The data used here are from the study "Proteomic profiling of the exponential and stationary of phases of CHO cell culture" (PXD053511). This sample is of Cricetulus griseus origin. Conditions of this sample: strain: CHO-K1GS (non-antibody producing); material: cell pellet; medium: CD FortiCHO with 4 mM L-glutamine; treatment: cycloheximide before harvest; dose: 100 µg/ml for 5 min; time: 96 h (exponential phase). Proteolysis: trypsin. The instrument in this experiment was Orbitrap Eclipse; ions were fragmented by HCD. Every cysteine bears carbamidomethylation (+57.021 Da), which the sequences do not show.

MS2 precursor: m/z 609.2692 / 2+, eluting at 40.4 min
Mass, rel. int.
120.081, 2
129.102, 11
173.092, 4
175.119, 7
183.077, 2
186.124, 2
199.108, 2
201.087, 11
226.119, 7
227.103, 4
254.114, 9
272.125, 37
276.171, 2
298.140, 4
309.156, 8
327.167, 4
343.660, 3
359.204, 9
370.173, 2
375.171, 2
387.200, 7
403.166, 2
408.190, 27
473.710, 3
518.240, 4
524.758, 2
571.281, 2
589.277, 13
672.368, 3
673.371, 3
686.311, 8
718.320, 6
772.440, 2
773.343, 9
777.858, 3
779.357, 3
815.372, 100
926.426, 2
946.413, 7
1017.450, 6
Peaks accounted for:
175.119 y1 +R
387.200 y3 +PD
518.240 y4 +M
589.277 y5 +A
718.320 y6 +E
815.372 y7 +P
408.190 y7(2+)
946.413 y8 +M
473.710 y8(2+)
1017.450 y9 +A
201.087 b2 +EA
272.125 b3 +A
403.166 b4 +M
370.173 y3-NH3
183.077 b2-H2O
254.114 b3-H2O
173.092 a2
375.171 a4
199.108 internal PE-CO
227.103 internal PE
298.140 internal PEA
Proposed peptides: {"EAAMPEAMPDR": 0.99}
Modifications: none | Theoretical neutral mass: 1216.5216 Da | Bonds covered: 8 of 10 | Observed mass: 1216.524 Da | Residues the ladder does not order: E1-A2, P9-D10
Probable co-eluting peptide: SGKYDLDFKSPDDPSR (3+), giving y3 359.204, y6 686.311, y7 773.343, b7 779.357, b8 926.426